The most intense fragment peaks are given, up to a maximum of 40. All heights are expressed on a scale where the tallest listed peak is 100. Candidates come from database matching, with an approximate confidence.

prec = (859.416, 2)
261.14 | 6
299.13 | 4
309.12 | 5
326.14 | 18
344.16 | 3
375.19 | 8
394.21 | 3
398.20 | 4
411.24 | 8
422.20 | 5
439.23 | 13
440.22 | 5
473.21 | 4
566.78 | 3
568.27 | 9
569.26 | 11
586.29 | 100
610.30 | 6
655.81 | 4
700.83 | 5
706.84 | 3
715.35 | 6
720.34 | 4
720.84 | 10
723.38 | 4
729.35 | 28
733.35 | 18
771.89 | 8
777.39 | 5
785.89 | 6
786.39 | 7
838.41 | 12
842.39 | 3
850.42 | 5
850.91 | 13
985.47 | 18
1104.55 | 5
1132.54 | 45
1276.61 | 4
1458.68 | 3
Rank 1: SQTVGHLDFFPNGGIE
Match confidence: very high, 99%
Mods: none
Calculated monoisotopic mass: 1716.8107 Da
Explained intensity: 86%
Bonds covered: 9 of 15
Species: Mus musculus
Measured neutral mass: 1716.817 Da
Order not fixed by the main ion series: S1-H6, P11-N12
Peak assignments:
261.14: y(2)+
375.19: y(4)+
586.29: y(6)+
733.35: y(7)+
610.30: b(6)+
723.38: b(7)+
838.41: b(8)+
985.47: b(9)+
1132.54: b(10)+
566.78: b(10)++
700.83: b(13)++
729.35: b(14)++
785.89: b(15)++
568.27: y(6)-H2O+
569.26: y(6)-NH3+
715.35: y(7)-H2O+
299.13: b(3)-H2O+
398.20: b(4)-H2O+
720.34: b(14)-H2O++
720.84: b(14)-NH3++
1104.55: a(10)+
850.42: parent-H2O++
850.91: parent-NH3++
326.14: int. PNGG
439.23: int. PNGGI
786.39: b(15)++ iso1

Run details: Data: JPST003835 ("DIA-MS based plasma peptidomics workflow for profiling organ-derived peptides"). The sample was prepared from Mus musculus. Sample conditions: material: pancreas; extract: endogenous peptide extract. No protease was used to prepare these peptides. For these measurements the instrument was timsTOF HT.